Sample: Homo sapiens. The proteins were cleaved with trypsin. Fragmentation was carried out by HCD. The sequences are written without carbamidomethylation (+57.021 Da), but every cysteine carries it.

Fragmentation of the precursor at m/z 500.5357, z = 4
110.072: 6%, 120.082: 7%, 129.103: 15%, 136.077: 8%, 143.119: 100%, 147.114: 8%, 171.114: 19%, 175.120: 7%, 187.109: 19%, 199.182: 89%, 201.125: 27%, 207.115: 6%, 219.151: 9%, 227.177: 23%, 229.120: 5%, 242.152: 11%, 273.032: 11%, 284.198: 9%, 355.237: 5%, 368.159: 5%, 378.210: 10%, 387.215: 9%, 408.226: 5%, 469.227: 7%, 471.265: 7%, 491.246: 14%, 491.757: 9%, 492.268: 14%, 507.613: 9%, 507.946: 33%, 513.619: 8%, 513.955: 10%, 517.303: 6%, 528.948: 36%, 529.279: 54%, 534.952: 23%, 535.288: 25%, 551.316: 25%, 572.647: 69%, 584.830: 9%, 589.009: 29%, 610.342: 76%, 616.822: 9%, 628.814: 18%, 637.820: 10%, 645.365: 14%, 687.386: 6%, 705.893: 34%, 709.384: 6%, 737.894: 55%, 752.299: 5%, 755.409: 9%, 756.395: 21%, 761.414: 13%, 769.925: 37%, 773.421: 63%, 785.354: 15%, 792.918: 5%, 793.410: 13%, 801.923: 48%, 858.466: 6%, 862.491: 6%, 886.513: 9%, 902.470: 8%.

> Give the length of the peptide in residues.
17 residues.

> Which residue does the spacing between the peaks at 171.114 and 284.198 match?
Between the peaks lies a gap of 113.084, matching leucine or isoleucine (L/I), for which the residue mass is 113.084.

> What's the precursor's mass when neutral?
Multiplying (m/z − 1.00728) by 4 gives a neutral mass of 1998.114 Da.

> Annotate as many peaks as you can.
y1 +R 175.120, y3 +FM[Oxidation] 469.227, y9++ 616.822, y11++ +GK 709.384, y12++ +G 737.894, y12+++ 492.268, y13++ +Q 801.923, y13+++ 534.952, y14++ +I 858.466, y14+++ 572.647, y15+++ +I 610.342, b2 +GI 171.114, b3 +I 284.198, y6-NH3 793.410, y12-CH4SO++ 705.893, y13-CH4SO++ 769.925, y13-H2O++ 792.918, a2 143.119, internal-IIQ 355.237, imm. H 110.072, imm. F 120.082, y13+++ M+1 535.288

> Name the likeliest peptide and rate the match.
GIIIQGGKHRENKVFM[Oxidation]R
Certainty: near certain

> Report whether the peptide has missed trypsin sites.
The count is 3, after K8, R10 and K13.

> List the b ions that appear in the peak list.
b2 and b3.

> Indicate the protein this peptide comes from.
Neuropilin-1 (NRP1, O14786), residues 497 to 513.